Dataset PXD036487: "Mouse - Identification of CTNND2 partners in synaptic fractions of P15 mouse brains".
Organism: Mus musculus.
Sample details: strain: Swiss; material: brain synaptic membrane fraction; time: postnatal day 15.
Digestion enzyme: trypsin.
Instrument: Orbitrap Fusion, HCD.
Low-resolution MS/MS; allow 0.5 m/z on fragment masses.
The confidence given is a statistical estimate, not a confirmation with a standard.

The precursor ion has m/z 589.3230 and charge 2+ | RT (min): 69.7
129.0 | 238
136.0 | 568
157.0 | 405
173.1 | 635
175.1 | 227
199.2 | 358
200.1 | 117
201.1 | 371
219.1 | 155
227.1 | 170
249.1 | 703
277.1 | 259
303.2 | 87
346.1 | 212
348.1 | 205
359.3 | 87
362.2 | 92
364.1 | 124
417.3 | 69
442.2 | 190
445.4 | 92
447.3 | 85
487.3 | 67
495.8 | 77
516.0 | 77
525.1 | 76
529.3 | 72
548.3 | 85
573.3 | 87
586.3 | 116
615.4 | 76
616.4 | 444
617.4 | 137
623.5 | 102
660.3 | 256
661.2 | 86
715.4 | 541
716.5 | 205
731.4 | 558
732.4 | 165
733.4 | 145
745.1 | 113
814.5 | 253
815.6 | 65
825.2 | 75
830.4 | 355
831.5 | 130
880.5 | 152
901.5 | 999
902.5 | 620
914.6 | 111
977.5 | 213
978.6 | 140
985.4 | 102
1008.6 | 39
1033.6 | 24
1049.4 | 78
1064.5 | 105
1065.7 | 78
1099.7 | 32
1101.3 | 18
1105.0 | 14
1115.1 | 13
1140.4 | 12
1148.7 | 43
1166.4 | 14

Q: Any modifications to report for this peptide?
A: No, there is none to report.

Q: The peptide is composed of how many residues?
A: 11 residues long.

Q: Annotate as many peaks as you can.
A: 175.1: y1 +R, 442.2: y4 +GPL, 573.3: y5 +M, 660.3: y6 +S, 731.4: y7 +A, 830.4: y8 +V, 977.5: y9 +F, 201.1: b2 +SL, 348.1: b3 +F, 447.3: b4 +V, 157.0: y1-H2O, 985.4: b10-H2O, 173.1: a2, 661.2: y6 isotope, 732.4: y7 isotope, 831.5: y8 isotope, 978.6: y9 isotope

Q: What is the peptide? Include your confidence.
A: SLFVASMGPLR
How sure: 0.99

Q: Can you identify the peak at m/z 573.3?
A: The signal at m/z 573.3 corresponds to y5, namely the last 5 residues (MGPLR), charge 1+.